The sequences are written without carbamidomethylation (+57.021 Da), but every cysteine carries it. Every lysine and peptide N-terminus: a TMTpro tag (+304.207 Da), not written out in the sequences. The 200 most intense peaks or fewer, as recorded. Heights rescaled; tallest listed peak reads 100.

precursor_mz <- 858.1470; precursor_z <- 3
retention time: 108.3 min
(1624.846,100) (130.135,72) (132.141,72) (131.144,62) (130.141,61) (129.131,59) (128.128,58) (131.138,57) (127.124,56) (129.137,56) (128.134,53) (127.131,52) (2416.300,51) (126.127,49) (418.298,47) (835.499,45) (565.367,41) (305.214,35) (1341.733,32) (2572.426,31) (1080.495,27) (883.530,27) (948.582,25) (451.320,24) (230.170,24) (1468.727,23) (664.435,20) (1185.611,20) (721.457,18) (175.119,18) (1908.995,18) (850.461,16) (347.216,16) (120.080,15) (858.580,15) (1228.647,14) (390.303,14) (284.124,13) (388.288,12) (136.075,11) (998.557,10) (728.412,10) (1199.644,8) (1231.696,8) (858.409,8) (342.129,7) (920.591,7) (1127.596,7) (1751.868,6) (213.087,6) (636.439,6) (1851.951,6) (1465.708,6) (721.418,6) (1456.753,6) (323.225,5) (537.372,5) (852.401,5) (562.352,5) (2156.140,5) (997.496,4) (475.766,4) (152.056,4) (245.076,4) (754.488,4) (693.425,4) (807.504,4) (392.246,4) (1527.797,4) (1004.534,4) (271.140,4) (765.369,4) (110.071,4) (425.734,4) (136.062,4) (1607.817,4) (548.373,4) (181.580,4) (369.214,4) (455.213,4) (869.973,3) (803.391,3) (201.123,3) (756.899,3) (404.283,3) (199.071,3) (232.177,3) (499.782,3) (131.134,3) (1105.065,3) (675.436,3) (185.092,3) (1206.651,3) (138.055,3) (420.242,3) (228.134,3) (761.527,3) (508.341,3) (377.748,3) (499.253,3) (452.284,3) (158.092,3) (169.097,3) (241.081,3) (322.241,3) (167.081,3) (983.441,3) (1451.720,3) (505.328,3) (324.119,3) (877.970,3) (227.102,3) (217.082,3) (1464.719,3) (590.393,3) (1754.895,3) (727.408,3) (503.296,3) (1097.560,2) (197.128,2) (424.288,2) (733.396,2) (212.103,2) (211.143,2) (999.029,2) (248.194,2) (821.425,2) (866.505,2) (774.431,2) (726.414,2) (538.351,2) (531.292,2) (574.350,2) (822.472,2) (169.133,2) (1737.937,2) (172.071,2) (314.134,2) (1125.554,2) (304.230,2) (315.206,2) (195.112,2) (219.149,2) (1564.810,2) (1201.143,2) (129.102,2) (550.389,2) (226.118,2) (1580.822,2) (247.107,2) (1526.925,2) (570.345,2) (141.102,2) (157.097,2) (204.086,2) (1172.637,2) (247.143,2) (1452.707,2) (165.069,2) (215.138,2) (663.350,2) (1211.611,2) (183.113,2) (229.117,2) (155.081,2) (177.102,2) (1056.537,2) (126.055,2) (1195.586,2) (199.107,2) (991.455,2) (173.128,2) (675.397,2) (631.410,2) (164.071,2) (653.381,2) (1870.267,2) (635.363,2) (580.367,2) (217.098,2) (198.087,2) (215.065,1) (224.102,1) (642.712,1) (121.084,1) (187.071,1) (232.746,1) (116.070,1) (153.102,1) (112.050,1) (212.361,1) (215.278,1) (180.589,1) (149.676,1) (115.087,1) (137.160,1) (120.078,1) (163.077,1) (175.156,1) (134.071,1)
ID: LFVGNLPADITEDEFKR, firm
Chemical formula: C105[13C]14H188N24[15N]4O34; Intensity explained: 70%; Bonds covered: 15 of 16; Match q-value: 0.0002; Protein: Splicing factor, proline- and glutamine-rich (Sfpq, Q8VIJ6); Protein's organism: Mus musculus; Observed mass: 2571.419 Da; Residues the ladder does not order: F15-K16
Fragment assignments: 1624.846 (y11+), 130.135 (reporter), 132.141 (reporter), 131.144 (reporter), 130.141 (reporter), 129.131 (reporter), 128.128 (reporter), 131.138 (reporter), 127.124 (reporter), 129.137 (reporter), 128.134 (reporter), 127.131 (reporter), 126.127 (reporter), 418.298 (b1+), 835.499 (b5+), 565.367 (b2+), 305.214 (cleaved tag), 1341.733 (y8+), 2572.426 (precursor+), 883.530 (y4+), 948.582 (b6+), 664.435 (b3+), 721.457 (b4+), 175.119 (y1+), 1908.995 (y14+), 120.080 (imm F), 1228.647 (y7+), 390.303 (a1+), 284.124 (int. PAD), 998.557 (y5+), 1231.696 (b9+), 920.591 (a6+), 1127.596 (y6+), 636.439 (a3+), 1456.753 (y9+), 537.372 (a2+), 245.076 (int. ED), 754.488 (y3+), 807.504 (a5+), 1527.797 (y10+), 1004.534 (y15++), 271.140 (int. VGN), 1607.817 (y11-NH3+), 201.123 (int. DI-CO), 499.782 (y5++), 131.134 (reporter), 228.134 (int. NL), 377.748 (y3++), 158.092 (y1-NH3+), 169.097 (int. PA), 217.082 (int. ED-CO), 590.393 (y2-NH3+), 197.128 (int. IT-H2O), 211.143 (int. LP), 866.505 (y4-NH3+), 1737.937 (y12+), 172.071 (int. GN), 219.149 (int. FV-CO), 129.102 (int. VG-CO), 141.102 (int. PA-CO), 157.097 (int. VG), 247.143 (int. FV), 215.138 (int. IT), 1211.611 (y7-NH3+), 229.117 (int. DI), 121.084 (imm F isotope), 187.071 (int. AD)

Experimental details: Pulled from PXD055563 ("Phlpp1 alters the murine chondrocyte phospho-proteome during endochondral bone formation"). Organism(s): Mus musculus. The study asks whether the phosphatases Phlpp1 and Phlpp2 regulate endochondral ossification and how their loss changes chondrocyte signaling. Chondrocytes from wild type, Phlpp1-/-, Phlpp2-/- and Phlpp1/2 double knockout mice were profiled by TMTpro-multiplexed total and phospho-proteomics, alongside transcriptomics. Sample details: material: chondrocytes; extract: phosphopeptide enriched (Fe-NTA); fraction: 10. The enzyme used for digestion was trypsin. The measurements were made on Orbitrap Fusion Lumos.